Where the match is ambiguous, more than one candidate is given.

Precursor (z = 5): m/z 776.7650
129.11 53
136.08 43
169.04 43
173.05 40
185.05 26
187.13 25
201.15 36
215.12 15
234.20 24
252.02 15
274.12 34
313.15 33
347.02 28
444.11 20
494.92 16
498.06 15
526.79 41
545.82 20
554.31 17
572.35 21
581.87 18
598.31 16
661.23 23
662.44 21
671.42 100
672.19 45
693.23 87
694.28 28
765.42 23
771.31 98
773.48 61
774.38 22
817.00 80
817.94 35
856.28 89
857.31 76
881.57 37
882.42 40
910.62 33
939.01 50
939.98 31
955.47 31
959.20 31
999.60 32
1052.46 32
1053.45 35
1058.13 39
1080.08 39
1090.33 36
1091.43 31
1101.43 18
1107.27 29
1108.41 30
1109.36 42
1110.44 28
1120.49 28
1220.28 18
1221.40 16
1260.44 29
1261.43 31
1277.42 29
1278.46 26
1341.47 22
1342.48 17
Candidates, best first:
1) ISPSQMFTLETDKYSQFDESGFPTHDTEGKELSK (confidence 0.90)
Elemental formula: C170H255N41O61S
Mass error: +1.4 ppm
Explained intensity: 30%
Bond coverage: 11 of 33
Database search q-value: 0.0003
Precursor neutral mass: 3878.789 Da
Stretches of unproven order: I1-S2, P3-T11, D12-Y14, S15-F17, S20-F22, P23-T24, H25-E28, G29-E31, S33-K34
Annotation:
* 129.11 = y1-H2O
* 136.08 = immonium Y
* 173.05 = a2
* 201.15 = b2
* 234.20 = y2
* 347.02 = y3
* 572.35 = y10 2+
* 661.23 = y6
* 671.42 = y12 2+
* 817.00 = y15 2+
* 881.57 = y16 2+
* 882.42 = y23 3+
* 939.01 = y17 2+
* 959.20 = y25 3+ or b25 3+
* 1120.49 = y20 2+
* 1341.47 = y12
* 1342.48 = y12 M+1

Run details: Organism: Xenopus laevis. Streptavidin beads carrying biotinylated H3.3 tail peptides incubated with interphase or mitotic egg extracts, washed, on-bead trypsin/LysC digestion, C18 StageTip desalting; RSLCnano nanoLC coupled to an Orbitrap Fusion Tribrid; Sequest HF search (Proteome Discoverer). Recorded for this sample: material: egg extract; extract: biotinylated H3.3 N-terminal tail peptide pull-down, streptavidin beads. The enzyme used for digestion was trypsin. Fragmentation: HCD. Fragment m/z values are accurate only to about 0.5.